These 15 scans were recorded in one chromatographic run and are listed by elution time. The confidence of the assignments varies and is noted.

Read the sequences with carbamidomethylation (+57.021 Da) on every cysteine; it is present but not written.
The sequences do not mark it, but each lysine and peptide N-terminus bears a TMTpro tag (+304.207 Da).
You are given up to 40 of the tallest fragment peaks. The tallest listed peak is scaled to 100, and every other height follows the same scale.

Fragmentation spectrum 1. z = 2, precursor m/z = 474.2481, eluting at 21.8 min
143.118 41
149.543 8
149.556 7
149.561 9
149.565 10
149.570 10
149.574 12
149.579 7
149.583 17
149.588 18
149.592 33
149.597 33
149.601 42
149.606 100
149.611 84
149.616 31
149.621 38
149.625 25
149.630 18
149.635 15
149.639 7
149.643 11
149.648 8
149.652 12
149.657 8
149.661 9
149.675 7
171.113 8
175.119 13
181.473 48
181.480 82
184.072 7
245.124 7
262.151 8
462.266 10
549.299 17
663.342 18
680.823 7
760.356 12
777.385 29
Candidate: unassigned

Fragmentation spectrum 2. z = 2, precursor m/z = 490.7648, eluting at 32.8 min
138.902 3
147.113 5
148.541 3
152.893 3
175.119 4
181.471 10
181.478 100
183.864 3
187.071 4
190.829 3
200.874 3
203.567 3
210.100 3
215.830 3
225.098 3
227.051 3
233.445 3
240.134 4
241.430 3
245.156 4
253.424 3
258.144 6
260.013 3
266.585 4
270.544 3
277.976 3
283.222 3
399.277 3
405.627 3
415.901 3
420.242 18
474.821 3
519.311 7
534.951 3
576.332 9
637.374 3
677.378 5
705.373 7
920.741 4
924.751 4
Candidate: unknown

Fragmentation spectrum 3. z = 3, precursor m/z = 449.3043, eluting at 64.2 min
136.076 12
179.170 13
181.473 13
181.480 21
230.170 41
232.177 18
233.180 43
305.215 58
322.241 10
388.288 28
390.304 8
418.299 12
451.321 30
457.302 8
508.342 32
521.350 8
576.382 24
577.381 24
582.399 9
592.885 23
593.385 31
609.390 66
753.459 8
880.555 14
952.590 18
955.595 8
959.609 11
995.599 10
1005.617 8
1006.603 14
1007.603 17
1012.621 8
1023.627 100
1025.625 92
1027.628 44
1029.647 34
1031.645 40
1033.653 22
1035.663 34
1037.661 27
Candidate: no confident match

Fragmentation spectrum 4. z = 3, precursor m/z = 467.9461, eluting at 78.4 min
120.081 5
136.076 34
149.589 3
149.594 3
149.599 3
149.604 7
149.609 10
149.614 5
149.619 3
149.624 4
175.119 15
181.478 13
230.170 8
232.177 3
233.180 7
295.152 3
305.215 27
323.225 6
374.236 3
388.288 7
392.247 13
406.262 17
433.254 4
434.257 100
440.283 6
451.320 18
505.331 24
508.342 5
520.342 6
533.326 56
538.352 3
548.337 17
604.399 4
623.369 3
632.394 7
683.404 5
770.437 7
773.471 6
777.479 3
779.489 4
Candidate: LDVSTMK
Assignment confidence: 55%
Alternative assignments: none
Peaks accounted for:
120.081 5 ?
136.076 34 ?
149.589 3 ?
149.594 3 ?
149.599 3 ?
149.604 7 ?
149.609 10 ?
149.614 5 ?
149.619 3 ?
149.624 4 ?
175.119 15 ?
181.478 13 ?
230.170 8 ?
232.177 3 ?
233.180 7 ?
295.152 3 ?
305.215 27 whole tag
323.225 6 ?
374.236 3 ?
388.288 7 ?
392.247 13 ?
406.262 17 ?
433.254 4 ?
434.257 100 ?
440.283 6 ?
451.320 18 y1
505.331 24 a2
508.342 5 ?
520.342 6 ?
533.326 56 b2
538.352 3 ?
548.337 17 ?
604.399 4 a3
623.369 3 ?
632.394 7 b3
683.404 5 y3
770.437 7 y4
773.471 6 ?
777.479 3 ?
779.489 4 ?

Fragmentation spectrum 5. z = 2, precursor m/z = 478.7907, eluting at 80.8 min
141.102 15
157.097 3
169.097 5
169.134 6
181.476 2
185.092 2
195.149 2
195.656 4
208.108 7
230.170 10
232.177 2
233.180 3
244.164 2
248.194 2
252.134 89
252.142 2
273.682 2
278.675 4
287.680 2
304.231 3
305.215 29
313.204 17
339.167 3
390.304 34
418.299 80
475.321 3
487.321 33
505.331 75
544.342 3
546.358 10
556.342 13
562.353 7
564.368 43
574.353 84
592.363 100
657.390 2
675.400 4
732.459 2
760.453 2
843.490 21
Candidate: unknown

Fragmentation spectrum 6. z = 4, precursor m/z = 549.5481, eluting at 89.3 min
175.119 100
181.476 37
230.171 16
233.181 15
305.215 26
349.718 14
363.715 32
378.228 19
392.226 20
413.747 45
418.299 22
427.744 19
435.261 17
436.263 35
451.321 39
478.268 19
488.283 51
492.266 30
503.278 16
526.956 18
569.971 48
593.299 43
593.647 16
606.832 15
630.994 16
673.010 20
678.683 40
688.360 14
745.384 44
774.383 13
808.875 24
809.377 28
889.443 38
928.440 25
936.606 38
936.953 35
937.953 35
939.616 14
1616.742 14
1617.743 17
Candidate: no reliable match

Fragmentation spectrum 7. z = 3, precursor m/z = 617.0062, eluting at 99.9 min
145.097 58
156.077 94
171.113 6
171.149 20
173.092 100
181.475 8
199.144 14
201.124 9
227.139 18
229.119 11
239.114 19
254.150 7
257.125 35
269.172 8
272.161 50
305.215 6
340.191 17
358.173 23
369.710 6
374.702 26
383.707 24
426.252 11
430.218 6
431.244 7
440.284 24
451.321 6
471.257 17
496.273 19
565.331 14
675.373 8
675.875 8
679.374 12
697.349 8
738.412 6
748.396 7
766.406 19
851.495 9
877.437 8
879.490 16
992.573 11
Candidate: unassigned

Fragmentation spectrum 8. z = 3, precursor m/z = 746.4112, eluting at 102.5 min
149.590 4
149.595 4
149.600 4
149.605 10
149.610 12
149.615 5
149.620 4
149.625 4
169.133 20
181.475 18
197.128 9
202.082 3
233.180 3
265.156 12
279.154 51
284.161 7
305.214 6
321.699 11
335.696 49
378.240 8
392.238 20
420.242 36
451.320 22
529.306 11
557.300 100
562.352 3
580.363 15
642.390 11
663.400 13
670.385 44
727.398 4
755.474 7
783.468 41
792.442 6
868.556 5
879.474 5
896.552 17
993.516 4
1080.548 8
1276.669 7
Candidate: no peptide assigned

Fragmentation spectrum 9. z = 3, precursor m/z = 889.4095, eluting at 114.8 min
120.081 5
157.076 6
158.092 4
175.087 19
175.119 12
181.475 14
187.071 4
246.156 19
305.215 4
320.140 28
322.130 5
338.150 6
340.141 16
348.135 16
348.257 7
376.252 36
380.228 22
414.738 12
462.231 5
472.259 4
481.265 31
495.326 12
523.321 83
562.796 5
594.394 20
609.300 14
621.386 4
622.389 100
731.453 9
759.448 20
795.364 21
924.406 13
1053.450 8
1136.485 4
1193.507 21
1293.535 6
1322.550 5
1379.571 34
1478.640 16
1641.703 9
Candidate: none found

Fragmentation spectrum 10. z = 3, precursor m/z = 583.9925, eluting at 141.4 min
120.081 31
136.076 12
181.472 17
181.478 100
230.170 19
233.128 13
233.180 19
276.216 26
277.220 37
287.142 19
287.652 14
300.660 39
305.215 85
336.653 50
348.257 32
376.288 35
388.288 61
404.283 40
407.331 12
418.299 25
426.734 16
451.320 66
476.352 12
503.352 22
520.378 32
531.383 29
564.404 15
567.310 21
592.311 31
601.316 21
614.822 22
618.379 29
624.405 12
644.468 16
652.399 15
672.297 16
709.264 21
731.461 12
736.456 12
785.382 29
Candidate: none found

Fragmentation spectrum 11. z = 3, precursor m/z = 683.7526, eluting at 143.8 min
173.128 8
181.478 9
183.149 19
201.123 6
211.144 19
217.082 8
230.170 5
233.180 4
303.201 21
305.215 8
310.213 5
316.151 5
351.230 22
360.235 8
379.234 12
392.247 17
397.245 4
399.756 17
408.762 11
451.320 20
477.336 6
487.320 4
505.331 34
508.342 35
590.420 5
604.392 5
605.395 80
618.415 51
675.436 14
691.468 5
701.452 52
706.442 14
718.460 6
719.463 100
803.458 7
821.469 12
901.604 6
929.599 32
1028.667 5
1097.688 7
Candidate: LSVPPLVEVM[+15.9949]RGK
Assignment confidence: 80%
Alternative assignments: none
Peaks accounted for:
173.128 8 ?
181.478 9 ?
183.149 19 ?
201.123 6 ?
211.144 19 ?
217.082 8 ?
230.170 5 ?
233.180 4 ?
303.201 21 ?
305.215 8 whole tag
310.213 5 internal-PLV
316.151 5 ?
351.230 22 ?
360.235 8 ?
379.234 12 ?
392.247 17 ?
397.245 4 ?
399.756 17 ?
408.762 11 ?
451.320 20 y1
477.336 6 a2
487.320 4 b2-H2O
505.331 34 b2
508.342 35 y2
590.420 5 ?
604.392 5 ?
605.395 80 ?
618.415 51 ?
675.436 14 ?
691.468 5 ?
701.452 52 b4
706.442 14 ?
718.460 6 ?
719.463 100 ?
803.458 7 ?
821.469 12 ?
901.604 6 ?
929.599 32 ?
1028.667 5 ?
1097.688 7 ?

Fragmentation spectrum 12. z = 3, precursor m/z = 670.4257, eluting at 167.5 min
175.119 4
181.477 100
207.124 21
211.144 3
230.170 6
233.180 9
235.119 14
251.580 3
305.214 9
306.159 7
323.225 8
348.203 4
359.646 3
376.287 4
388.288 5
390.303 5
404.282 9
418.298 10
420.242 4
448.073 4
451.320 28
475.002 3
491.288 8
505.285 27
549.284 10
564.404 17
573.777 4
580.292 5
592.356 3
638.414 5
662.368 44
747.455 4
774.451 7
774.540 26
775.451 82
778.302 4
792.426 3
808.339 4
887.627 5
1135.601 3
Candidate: DELLPHILPLLK
Assignment confidence: 98%
Alternative assignments: none
Mods: only the fixed ones
Peaks accounted for:
175.119 4 ?
181.477 100 ?
207.124 21 internal-PH-CO
211.144 3 internal-LP
230.170 6 ?
233.180 9 ?
235.119 14 internal-PH
251.580 3 ?
305.214 9 whole tag
306.159 7 ?
323.225 8 ?
348.203 4 internal-LPH
359.646 3 ?
376.287 4 ?
388.288 5 ?
390.303 5 ?
404.282 9 ?
418.298 10 ?
420.242 4 b1
448.073 4 ?
451.320 28 y1
475.002 3 ?
491.288 8 ?
505.285 27 b6(2+)
549.284 10 b2
564.404 17 y2
573.777 4 ?
580.292 5 ?
592.356 3 ?
638.414 5 ?
662.368 44 b3
747.455 4 a4
774.451 7 ?
774.540 26 y4
775.451 82 b4
778.302 4 ?
792.426 3 ?
808.339 4 ?
887.627 5 y5
1135.601 3 ?

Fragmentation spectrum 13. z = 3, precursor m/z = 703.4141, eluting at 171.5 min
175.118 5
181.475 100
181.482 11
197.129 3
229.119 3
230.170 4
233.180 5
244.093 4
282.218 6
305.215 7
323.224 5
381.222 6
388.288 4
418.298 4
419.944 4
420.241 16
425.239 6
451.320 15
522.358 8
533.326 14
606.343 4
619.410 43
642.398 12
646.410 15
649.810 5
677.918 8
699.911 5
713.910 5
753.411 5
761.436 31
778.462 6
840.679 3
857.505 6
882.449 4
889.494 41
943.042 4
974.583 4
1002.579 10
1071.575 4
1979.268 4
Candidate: no peptide assigned

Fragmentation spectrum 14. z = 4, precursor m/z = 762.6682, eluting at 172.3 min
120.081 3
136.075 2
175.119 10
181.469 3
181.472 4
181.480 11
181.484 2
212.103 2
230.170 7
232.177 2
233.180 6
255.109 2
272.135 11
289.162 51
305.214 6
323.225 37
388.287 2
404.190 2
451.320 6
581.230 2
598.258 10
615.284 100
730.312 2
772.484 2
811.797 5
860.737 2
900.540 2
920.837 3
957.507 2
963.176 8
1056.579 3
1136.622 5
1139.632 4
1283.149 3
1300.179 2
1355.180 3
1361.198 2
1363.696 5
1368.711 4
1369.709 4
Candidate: unidentified

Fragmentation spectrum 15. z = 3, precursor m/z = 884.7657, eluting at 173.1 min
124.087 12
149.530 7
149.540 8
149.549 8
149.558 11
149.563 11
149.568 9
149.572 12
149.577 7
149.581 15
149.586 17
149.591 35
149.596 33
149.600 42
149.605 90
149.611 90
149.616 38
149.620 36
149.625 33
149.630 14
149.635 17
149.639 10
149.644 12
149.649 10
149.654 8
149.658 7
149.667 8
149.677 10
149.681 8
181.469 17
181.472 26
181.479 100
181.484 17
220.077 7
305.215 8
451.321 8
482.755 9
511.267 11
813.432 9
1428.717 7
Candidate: unknown

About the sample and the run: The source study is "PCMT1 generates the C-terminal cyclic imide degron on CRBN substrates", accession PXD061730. Organisms in this study: Homo sapiens and Mus musculus. Sample conditions: run type: fraction series; material: hippocampus; tmt channels: wild type and Crbn knockout mice (4 each); fraction: 7. Proteolytic enzyme: trypsin. Fragmentation by HCD; spectra measured on Orbitrap Eclipse.